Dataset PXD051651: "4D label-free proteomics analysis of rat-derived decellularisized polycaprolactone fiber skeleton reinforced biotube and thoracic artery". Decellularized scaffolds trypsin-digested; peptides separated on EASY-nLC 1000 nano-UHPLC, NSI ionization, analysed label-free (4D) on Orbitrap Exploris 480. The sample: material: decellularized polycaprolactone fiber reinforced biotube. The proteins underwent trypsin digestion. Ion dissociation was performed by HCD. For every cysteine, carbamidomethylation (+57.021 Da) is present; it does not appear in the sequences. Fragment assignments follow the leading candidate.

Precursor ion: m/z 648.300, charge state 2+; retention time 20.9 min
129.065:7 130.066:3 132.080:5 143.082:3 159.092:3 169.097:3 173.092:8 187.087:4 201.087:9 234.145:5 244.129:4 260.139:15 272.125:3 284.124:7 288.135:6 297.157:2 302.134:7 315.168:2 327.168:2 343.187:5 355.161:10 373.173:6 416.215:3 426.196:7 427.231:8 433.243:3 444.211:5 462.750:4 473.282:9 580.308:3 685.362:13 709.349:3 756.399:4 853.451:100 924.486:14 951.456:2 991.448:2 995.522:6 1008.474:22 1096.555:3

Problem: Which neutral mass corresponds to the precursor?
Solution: In daltons, 1294.585, from (m/z − 1.00728) × 2.

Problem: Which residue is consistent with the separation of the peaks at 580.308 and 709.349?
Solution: The peaks are 129.041 apart, matching glutamate (E) with residue mass 129.043.

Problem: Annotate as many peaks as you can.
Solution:
234.145: y2
433.243: y4
580.308: y5
709.349: y6
951.456: y8
1008.474: y9
288.135: b2
416.215: y4-17
991.448: y9-17
260.139: a2
159.092: Imm-W

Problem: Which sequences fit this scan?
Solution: TWGNQEFAQSK, probability 90%

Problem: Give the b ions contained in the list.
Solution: b2.

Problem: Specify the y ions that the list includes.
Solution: y2, y4, y5, y6, y8 and y9.